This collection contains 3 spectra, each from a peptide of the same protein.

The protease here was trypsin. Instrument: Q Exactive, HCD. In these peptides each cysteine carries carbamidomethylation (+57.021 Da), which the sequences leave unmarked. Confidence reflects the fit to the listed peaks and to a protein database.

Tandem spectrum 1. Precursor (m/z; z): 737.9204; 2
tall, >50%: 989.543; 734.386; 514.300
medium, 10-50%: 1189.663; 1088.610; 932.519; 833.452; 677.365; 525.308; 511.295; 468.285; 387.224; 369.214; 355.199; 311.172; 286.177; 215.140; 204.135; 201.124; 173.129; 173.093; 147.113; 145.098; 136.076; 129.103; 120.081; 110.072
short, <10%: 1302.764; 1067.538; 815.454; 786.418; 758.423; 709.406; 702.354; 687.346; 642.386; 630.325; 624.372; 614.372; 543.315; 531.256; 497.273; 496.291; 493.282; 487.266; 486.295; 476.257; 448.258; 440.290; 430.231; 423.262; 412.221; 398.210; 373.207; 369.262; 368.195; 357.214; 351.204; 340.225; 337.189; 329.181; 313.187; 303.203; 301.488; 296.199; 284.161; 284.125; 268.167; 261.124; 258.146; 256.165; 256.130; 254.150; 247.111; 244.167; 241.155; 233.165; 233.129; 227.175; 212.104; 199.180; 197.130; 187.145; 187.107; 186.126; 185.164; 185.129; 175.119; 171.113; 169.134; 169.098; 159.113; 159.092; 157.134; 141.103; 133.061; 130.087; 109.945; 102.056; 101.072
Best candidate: TAITVGVVGYPNVGK [99%]
Peak identities: y1-H2O = 129.103; y1-NH3 = 130.087; immonium Y = 136.076; a2 = 145.098; y1 = 147.113; int(AI-CO) = 157.134; b2 = 173.093; int(TV-CO) = 173.129; int(AI) = 185.129; y2-H2O = 186.126; y2-NH3 = 187.107; int(IT-CO) = 187.145; int(IT-H2O) = 197.130; int(TV) = 201.124; y2 = 204.135; int(PN) = 212.104; int(IT) = 215.140; int(YP-CO) = 233.129; int(VGV) = 256.165; int(TVG) = 258.146; int(YP) = 261.124; b3-H2O = 268.167; b3 = 286.177; y3 = 303.203; int(PNV) = 311.172; int(GVVG) = 313.187; int(TVGV) = 357.214; int(PNVG) = 368.195; b4-H2O = 369.214; b4 = 387.224; b5-H2O = 468.285; b5 = 486.295; y5-NH3 = 497.273; y5 = 514.300; b6-H2O = 525.308; b6 = 543.315; b7-H2O = 624.372; b7 = 642.386; y6 = 677.365; y7 = 734.386; y8 = 833.452; y9 = 932.519; y10 = 989.543; y11 = 1088.610; y12 = 1189.663

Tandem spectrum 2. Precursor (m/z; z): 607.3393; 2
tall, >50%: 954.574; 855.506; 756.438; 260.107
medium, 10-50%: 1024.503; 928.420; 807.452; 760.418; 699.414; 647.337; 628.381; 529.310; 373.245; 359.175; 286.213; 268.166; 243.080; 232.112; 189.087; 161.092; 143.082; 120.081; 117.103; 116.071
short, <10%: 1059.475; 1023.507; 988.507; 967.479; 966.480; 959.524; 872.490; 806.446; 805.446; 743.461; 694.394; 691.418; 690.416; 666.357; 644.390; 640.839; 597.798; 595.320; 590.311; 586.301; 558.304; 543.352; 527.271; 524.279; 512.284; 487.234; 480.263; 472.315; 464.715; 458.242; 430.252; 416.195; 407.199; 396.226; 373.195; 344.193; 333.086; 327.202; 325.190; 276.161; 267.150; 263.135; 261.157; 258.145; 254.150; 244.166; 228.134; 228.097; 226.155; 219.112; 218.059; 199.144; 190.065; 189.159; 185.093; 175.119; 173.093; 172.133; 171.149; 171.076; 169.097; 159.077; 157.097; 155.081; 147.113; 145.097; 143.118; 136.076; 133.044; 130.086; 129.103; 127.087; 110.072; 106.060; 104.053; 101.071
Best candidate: VCVVGAVPGVTR [99%]
Peak identities: int(PG-CO) = 127.087; int(VG-CO) = 129.103; immonium C(cam) = 133.044; int(PG) = 155.081; int(VG) = 157.097; int(VV-CO) = 171.149; y1 = 175.119; int(VV) = 199.144; int(VGA) = 228.134; a2 = 232.112; int(VPG) = 254.150; int(GVT) = 258.145; b2 = 260.107; int(AVP) = 268.166; int(GAVP) = 325.190; int(VVGA) = 327.202; b3 = 359.175; int(CVVG) = 416.195; a4 = 430.252; b4 = 458.242; y5-NH3 = 512.284; y5 = 529.310; a6 = 558.304; b6 = 586.301; y6 = 628.381; y7 = 699.414; y8 = 756.438; y9 = 855.506; y10 = 954.574

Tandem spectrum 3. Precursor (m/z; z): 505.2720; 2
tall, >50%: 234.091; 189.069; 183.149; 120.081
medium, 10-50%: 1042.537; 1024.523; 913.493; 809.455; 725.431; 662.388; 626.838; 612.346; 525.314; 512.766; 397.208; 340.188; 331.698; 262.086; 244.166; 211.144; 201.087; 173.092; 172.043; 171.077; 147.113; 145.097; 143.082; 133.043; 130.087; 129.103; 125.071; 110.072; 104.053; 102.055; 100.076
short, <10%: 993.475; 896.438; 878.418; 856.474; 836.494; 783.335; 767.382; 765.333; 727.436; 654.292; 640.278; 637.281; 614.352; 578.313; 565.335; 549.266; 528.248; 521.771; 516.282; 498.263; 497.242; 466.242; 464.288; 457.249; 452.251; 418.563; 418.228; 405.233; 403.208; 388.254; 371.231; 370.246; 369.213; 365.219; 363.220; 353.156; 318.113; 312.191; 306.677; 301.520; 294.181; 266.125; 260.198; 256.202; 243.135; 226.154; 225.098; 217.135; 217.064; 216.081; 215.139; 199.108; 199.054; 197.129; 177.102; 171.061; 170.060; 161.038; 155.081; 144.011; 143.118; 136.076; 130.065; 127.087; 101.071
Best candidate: AEFPTVAFK [99%]
Peak identities: immonium E = 102.055; immonium F = 120.081; y1-H2O = 129.103; y1-NH3 = 130.087; y1 = 147.113; a2 = 173.092; b2 = 201.087; y2 = 294.181; y6++ = 331.698; y3 = 365.219; int(PTVA) = 369.213; y7++ = 405.233; y4 = 464.288; int(PTVAF) = 516.282; b5-H2O = 528.248; y5 = 565.335; y6 = 662.388; y7 = 809.455

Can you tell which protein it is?
G protein nucleolar 3 like (GN3L, A0A8V0X039, Gallus gallus).

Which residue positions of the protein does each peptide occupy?
AEFPTVAFK (172-180), TAITVGVVGYPNVGK (231-245), VCVVGAVPGVTR (257-268).

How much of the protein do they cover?
The peptides include 36 of the 570 residues of the protein (6%).